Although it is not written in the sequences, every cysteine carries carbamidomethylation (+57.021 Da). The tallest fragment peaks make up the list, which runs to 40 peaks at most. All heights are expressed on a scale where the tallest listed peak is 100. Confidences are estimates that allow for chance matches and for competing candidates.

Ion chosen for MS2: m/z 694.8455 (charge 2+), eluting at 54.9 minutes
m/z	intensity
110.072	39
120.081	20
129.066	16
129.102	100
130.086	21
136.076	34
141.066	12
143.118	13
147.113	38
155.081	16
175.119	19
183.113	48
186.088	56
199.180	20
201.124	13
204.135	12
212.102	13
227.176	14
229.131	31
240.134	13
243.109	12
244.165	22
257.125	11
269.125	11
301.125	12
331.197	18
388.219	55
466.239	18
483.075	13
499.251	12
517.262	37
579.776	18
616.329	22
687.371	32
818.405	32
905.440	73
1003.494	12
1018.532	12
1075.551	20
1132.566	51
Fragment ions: [(147.113, "y1"), (331.197, "y3"), (388.219, "y4"), (517.262, "y5"), (616.329, "y6"), (687.371, "y7"), (818.405, "y8"), (905.440, "y9"), (1018.532, "y10"), (1075.551, "y11"), (1132.566, "y12"), (129.066, "b2"), (186.088, "b3"), (257.125, "b4"), (129.102, "y1-H2O"), (130.086, "y1-NH3"), (499.251, "y5-H2O"), (466.239, "b7-H2O"), (229.131, "a4"), (155.081, "int(GP)"), (183.113, "int(LS-H2O)"), (201.124, "int(LS)"), (243.109, "int(GAGG)")]
Proposed sequence: GAGAGGLSMAVEGPSK (99%)
Modifications: none; Calculated monoisotopic mass: 1387.6766 Da; Precursor error: -0.1 ppm; Intensity explained: 71%; Cleavages seen: 13 of 15; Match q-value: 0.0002; Protein: Calponin-homology (CH) domain-containing protein (GEV33_006062, A0A8J6HDC3); Species: Tenebrio molitor; Residues the ladder does not order: G1-A2, P14-S15

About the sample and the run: Sample: Tenebrio molitor. The sample: material: ovary; time: 1 days post-eclosion. Protease for the digest: trypsin. The spectra come from Q Exactive HF, and fragmentation was by HCD.